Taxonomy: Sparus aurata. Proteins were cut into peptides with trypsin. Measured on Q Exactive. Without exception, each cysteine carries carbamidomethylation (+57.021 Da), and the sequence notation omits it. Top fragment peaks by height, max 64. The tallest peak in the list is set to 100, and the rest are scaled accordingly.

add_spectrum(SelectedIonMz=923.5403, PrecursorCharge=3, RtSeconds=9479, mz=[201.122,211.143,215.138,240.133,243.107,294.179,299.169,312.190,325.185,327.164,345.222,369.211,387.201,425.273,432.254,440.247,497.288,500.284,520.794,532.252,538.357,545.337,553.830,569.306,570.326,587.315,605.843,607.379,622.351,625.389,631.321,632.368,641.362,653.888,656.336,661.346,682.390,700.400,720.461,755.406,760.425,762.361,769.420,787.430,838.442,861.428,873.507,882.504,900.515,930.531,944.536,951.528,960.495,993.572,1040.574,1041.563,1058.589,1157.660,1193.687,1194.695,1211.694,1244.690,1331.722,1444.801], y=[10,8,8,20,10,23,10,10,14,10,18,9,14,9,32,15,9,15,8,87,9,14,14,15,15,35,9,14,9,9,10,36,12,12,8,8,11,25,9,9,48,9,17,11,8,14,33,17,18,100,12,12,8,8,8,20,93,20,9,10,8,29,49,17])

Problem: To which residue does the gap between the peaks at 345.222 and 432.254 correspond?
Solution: It works out to 87.032, which fits serine (S) (residue mass 87.032).

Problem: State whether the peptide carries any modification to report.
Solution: No modification to report.

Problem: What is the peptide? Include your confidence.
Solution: LSPAAFLSLPLTLLSSVQGLQSISGLR
Posterior probability: 90%

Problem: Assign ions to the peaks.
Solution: 201.122 (b2), 211.143 (internal LP), 215.138 (internal LT), 240.133 (internal PAA), 294.179 (internal PLT-H2O), 299.169 (internal QGL), 312.190 (internal PLT), 327.164 (internal SPAA), 345.222 (y3), 369.211 (b4), 387.201 (internal PAAF), 425.273 (internal LPLT), 432.254 (y4), 440.247 (b5), 500.284 (internal PAAFL), 520.794 (y10-H2O(2+)), 538.357 (internal PLTLL), 545.337 (y5), 569.306 (b6-H2O), 570.326 (y11-H2O(2+)), 587.315 (b6), 625.389 (internal PLTLLS), 632.368 (y6), 682.390 (b7-H2O), 700.400 (b7), 760.425 (y7), 769.420 (b8-H2O), 787.430 (b8), 873.507 (y8), 882.504 (b9-H2O), 900.515 (b9), 930.531 (y9), 1040.574 (y10-H2O), 1041.563 (y10-NH3), 1058.589 (y10), 1157.660 (y11), 1193.687 (b12-H2O), 1194.695 (b12-H2O 13C), 1211.694 (b12), 1244.690 (y12), 1331.722 (y13), 1444.801 (y14)

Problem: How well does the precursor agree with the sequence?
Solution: Error +5.2 ppm vs. calculated m/z 923.5355.

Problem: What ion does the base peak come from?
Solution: You are looking at y9 at m/z 930.531, which corresponds to the last 9 residues (GLQSISGLR), charge 1+.